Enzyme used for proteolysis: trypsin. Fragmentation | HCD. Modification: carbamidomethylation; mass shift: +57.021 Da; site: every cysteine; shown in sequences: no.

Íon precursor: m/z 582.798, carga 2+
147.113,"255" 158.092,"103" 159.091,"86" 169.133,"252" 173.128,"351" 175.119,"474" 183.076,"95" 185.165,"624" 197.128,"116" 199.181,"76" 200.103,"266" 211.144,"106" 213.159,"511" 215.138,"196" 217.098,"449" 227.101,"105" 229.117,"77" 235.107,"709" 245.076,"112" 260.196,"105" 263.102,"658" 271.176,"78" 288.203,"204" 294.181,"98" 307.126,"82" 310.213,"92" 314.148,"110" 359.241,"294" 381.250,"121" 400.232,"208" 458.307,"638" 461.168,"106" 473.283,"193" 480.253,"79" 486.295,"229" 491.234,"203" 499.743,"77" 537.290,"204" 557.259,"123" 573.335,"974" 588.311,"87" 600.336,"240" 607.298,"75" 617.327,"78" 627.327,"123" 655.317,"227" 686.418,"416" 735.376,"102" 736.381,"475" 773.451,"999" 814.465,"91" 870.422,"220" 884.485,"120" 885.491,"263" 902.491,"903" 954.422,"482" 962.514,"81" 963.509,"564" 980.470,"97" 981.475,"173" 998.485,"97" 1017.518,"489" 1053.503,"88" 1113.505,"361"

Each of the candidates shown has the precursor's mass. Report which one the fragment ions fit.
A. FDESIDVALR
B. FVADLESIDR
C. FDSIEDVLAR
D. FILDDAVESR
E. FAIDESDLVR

A

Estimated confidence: very high
Ions assigned: 158.092 (y1-NH3) | 175.119 (y1) | 229.117 (ID internal) | 235.107 (a2) | 245.076 (DE internal) | 263.102 (b2) | 271.176 (y2-NH3) | 288.203 (y2) | 359.241 (y3) | 458.307 (y4) | 461.168 (b4-H2O) | 573.335 (y5) | 686.418 (y6) | 773.451 (y7) | 884.485 (y8-H2O) | 902.491 (y8) | 1017.518 (y9)
Likely co-fragmented peptide: LVILPVDQGFEHGPAR (3+), giving 213.159 (b2) | 400.232 (y4) | 537.290 (y5) | 870.422 (y8) | 998.485 (y9) | 1113.505 (y10)